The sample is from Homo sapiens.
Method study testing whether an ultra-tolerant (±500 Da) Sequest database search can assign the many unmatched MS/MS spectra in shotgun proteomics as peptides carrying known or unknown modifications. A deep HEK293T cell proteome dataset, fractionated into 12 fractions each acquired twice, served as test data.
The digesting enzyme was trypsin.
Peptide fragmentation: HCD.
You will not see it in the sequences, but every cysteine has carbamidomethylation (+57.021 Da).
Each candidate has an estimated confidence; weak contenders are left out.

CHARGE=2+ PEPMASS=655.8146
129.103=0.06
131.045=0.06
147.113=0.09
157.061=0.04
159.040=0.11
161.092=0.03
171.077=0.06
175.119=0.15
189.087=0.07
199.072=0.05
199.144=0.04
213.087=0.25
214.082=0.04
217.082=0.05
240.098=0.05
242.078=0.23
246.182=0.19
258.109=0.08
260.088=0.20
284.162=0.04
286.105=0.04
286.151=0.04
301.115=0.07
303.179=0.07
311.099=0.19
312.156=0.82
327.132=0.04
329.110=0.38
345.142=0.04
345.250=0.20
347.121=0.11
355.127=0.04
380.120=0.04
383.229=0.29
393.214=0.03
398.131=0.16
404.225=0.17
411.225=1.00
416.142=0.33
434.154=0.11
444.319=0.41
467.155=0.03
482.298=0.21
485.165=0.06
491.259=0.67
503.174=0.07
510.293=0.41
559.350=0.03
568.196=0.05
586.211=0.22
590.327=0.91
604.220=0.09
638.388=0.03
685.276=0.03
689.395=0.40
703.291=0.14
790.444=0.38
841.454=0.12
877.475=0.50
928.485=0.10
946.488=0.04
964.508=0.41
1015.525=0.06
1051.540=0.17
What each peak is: 175.12 is y(1), 303.18 is y(2), 404.23 is y(3), 491.26 is y(4), 590.33 is y(5), 689.40 is y(6), 790.44 is y(7), 877.48 is y(8), 964.51 is y(9), 1051.54 is y(10), 159.04 is b(1), 260.09 is b(2), 347.12 is b(3), 434.15 is b(4), 286.15 is y(2)-NH3, 946.49 is y(9)-H2O, 242.08 is b(2)-H2O, 329.11 is b(3)-H2O, 416.14 is b(4)-H2O, 503.17 is b(5)-H2O, 604.22 is b(6)-H2O, 703.29 is b(7)-H2O, 131.05 is a(1), 161.09 is TS-CO internal, 171.08 is TS-H2O internal, 189.09 is TS internal, 199.14 is VV internal
Putative peptide: [Carbamyl]-DTSSSTVVSTQR - firm, 99%
Modifications: carbamylation on the N-terminus; Theoretical neutral mass: 1309.6110 Da; Error: +2.8 ppm; Bonds covered: 11 of 11; Protein: Cytotoxic granule associated RNA binding protein TIA1 (TIA1, P31483); Protein positions: 90-101; Organism: Homo sapiens; Observed mass: 1309.615 Da; Stretches of unproven order: none